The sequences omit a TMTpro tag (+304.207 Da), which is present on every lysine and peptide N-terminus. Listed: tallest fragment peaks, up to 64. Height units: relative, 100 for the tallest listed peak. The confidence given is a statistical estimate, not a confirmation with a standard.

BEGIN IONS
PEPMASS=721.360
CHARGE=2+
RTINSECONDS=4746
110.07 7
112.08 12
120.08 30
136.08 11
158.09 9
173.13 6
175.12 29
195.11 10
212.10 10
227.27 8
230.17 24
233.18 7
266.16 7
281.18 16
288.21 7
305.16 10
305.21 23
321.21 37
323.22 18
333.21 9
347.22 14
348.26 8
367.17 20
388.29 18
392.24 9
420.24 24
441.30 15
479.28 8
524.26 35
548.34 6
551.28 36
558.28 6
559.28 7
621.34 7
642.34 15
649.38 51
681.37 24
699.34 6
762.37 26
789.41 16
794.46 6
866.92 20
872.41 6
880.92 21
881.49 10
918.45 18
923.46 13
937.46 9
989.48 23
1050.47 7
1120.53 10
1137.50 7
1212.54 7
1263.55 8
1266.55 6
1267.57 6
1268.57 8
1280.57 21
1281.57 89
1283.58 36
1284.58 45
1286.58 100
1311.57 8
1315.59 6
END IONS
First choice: SSYFEAMFR
P(correct): 0.99
Formula: C60[13C]7H97N13[15N]2O18S
Bonds covered: 8 of 8
Protein match: Leucine-zipper-like transcriptional regulator 1 (LZTR1, Q8N653)
Residues: 689-697
Precursor neutral mass: 1440.705 Da
Stretches of unproven order: none
Identified fragments: 120.08 is imm(F); 136.08 is imm(Y); 158.09 is y1-NH3; 175.12 is y1; 305.16 is y2-NH3; 305.21 is tag ion; 392.24 is b1; 479.28 is b2; 524.26 is y4; 642.34 is b3; 789.41 is b4; 918.45 is b5; 989.48 is b6; 1050.47 is y8; 1120.53 is b7

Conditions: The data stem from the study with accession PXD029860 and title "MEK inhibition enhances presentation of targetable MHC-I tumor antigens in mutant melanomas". Organism(s): Homo sapiens. Recorded for this sample: strain: SK-MEL-28; material: melanoma cells. enzyme=trypsin. Peptides were fragmented with HCD and the spectra were recorded on Orbitrap Exploris 480.